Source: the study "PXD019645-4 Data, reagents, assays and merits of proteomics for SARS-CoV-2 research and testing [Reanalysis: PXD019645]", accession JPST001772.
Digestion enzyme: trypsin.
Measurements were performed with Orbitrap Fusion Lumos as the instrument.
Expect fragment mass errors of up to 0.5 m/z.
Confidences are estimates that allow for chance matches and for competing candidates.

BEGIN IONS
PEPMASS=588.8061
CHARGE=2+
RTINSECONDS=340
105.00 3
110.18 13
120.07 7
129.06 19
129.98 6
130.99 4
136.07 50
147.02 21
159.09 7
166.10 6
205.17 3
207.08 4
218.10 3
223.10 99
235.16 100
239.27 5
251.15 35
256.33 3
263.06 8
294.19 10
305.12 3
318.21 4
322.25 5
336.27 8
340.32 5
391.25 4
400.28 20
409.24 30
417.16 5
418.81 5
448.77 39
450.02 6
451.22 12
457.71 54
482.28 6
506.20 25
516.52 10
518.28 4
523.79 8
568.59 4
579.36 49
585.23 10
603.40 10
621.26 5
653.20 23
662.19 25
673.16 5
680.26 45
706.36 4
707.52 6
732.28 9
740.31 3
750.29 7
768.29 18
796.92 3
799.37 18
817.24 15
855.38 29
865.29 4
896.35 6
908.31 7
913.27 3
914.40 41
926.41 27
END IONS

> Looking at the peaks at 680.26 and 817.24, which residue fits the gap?
The gap equals 136.98 and corresponds to histidine (H), which has a residue mass of 137.06.

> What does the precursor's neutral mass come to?
1175.598 Da, where the mass equals 2 times (m/z − 1.00728).

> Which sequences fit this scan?
VYPHTPTSFK
Chance of being right: 0.99

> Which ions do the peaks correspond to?
235.16 a(2), 457.71 y(8)++, 136.07 Y immonium, 579.36 y(5), 680.26 y(6), 914.40 y(8), 448.77 y(8)-H2O++, 409.24 y(7)++, 855.38 a(8), 662.19 y(6)-H2O, 147.02 y(1), 400.28 y(7)-H2O++, 129.06 y(1)-H2O, 768.29 a(7), 799.37 y(7)-H2O, 817.24 y(7), 110.18 H immonium, 294.19 y(2), 263.06 b(2), 120.07 F immonium, 482.28 y(4), 896.35 y(8)-H2O, 865.29 b(8)-H2O